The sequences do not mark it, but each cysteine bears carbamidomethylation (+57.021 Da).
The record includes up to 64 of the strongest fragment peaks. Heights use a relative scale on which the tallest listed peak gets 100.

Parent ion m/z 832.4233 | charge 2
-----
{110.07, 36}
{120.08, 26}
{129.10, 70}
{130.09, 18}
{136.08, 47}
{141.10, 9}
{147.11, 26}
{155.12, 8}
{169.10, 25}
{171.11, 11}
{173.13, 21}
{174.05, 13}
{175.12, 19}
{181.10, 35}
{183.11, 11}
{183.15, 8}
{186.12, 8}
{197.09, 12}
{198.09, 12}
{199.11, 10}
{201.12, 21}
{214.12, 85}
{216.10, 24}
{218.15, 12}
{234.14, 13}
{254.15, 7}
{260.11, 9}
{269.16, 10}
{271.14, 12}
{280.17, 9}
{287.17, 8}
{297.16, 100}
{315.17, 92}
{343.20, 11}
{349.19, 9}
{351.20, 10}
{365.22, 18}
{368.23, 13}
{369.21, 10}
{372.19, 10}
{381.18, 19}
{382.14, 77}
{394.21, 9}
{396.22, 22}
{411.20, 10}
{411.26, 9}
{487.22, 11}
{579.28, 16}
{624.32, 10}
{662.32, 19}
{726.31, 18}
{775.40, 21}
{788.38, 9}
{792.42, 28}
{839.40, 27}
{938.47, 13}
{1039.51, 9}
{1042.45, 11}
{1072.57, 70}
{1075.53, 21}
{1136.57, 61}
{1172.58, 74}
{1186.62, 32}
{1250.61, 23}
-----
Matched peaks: 147.11 -> y1 | 218.15 -> y2 | 349.19 -> y3 | 579.28 -> y5 | 726.31 -> y6 | 839.40 -> y7 | 938.47 -> y8 | 1039.51 -> y9 | 1136.57 -> y10 | 1250.61 -> y11 | 214.12 -> b2 | 315.17 -> b3 | 1186.62 -> b11 | 129.10 -> y1-H2O | 130.09 -> y1-NH3 | 201.12 -> y2-NH3 | 662.32 -> y6-CH4SO | 775.40 -> y7-CH4SO | 411.20 -> y7-H2O^2 | 1072.57 -> y10-CH4SO | 197.09 -> b2-NH3 | 297.16 -> b3-H2O | 396.22 -> b4-H2O | 186.12 -> a2 | 287.17 -> a3 | 171.11 -> PT-CO internal | 181.10 -> PT-H2O internal | 198.09 -> NT-H2O internal | 199.11 -> PT internal | 216.10 -> NT internal | 411.26 -> PTVI internal
Peptide candidates:
#1 VNTVNPTVIM(+15.99)TEMAK (confidence 99%)
Mods: oxidation on M10 | Formula: C70H122N18O24S2 | Calculated mass: 1662.8321 Da | Precursor mass error: -0.0 ppm | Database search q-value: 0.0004 | Neutral mass: 1662.832 Da | Stretches of unproven order: V1-N2

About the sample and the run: The study covers Spodoptera frugiperda and Trichoplusia ni. The sample: strain: Sf21; material: cells; extract: tryptic peptides, high pH reversed-phase prefractionated; method: MaxQuant Andromeda peak list, HCD FTMS. The proteins were cleaved with trypsin. Peaks come from MaxQuant's processed lists, in which most multiply charged fragments are given as 1+.